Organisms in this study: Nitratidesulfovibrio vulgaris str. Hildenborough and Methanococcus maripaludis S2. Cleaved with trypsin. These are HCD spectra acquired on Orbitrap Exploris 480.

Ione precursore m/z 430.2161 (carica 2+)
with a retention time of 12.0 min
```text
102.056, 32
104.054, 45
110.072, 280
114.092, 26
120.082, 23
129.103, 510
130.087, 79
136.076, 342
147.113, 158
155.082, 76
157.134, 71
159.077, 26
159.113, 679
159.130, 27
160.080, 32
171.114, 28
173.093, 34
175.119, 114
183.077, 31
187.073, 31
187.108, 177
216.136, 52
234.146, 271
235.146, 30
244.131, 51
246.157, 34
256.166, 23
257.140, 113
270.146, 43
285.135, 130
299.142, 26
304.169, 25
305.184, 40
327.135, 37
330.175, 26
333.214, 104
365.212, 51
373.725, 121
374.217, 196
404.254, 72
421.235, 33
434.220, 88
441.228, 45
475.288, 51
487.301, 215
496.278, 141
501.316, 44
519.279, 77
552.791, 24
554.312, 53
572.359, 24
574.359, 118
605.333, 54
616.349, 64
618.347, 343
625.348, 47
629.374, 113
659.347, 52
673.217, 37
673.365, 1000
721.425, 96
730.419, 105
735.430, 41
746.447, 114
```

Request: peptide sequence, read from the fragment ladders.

The neutral mass of the precursor (m/z 430.2161, 2+) is 858.418 Da.

Stepping through the y ions from the C-terminus, beginning from water plus a proton (19.018):
y1 147.113: +128.095 = K
y2 234.146: +87.033 = S
y3 333.214: +99.068 = V
y4 496.278: +163.064 = Y
y5 659.347: +163.069 = Y
Subtract the last y ion from the whole peptide (MH+): 200.08 = a gap that fits A + E, or C + P (order open)

Reading, N- to C-terminus: [gap 200.08]YYVSK (unresolved stretches are given as masses).

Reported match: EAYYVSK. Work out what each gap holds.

200.08 Da is EA, whose residues add up to 200.080.
Calculated mass 858.412 Da; observed 858.418 Da.

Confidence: 98%
Peak identities: y1-H2O (129.103), imm(Y) (136.076), y2 (234.146), y1 (147.113), y4 (496.278), y3 (333.214), y1-NH3 (130.087), y5 (659.347), y2-H2O (216.136), a2 (173.093), a1 (102.056), b2-H2O (183.077), y5^2 (330.175)
Another precursor seems to contribute: HFVGLASK (2+), giving b2 (285.135), y3 (305.184), b4 (441.228), y5 (475.288), b5 (554.312), y6 (574.359), b6 (625.348), y7 (721.425)